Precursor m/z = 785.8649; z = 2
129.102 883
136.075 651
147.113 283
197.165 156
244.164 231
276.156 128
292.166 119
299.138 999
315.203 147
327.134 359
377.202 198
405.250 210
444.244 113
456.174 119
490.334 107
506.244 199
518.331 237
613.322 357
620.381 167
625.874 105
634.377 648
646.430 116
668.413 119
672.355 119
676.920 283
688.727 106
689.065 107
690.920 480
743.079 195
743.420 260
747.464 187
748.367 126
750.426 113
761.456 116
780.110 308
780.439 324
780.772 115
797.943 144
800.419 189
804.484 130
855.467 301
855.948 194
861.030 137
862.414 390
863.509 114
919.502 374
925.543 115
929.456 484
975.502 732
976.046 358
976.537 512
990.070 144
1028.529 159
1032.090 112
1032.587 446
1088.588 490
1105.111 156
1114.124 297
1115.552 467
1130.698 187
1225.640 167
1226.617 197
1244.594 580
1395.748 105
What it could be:
1. YYESVEQEVEAPK (firm)
Elemental formula: C70H103N15O26; Monoisotopic mass: 1569.7199 Da; Share of listed intensity explained: 35%; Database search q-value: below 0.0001; Protein: Uncharacterized protein (Amuc_1704, B2UMG6); Taxon: Akkermansia muciniphila; Precursor neutral mass: 1569.715 Da
Ion assignments: y1 = 147.113 | y2 = 244.164 | y3 = 315.203 | y4 = 444.244 | y6 = 672.355 | y7 = 800.419 | y8 = 929.456 | y9 = 1028.529 | y10 = 1115.552 | y11 = 1244.594 | b2 = 327.134 | b3 = 456.174 | y1-H2O = 129.102 | y9-NH3++ = 506.244 | a2 = 299.138 | immonium Y = 136.075
Another precursor seems to contribute: KYLLKDKAGIHIINLEETEK/3 at m/z 785.78, with y2 = 276.156 | b2 = 292.166 | y3 = 377.202 | b3 = 405.250 | b4 = 518.331 | b5 = 646.430 | y6 = 748.367 | b6 = 761.456 | y7 = 862.414 | y8 = 975.502 | y9 = 1088.588 | b10 = 1130.698 | y10 = 1225.640 | y12 = 1395.748

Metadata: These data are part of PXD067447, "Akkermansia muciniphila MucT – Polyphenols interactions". Organism: Akkermansia muciniphila ATCC BAA-835. The sample: strain: MucT (ATCC BAA-835); material: cells; medium: basal medium; treatment: vehicle control; time: 21 h. The digestion used trypsin. Instrument: Orbitrap Exploris 480, HCD.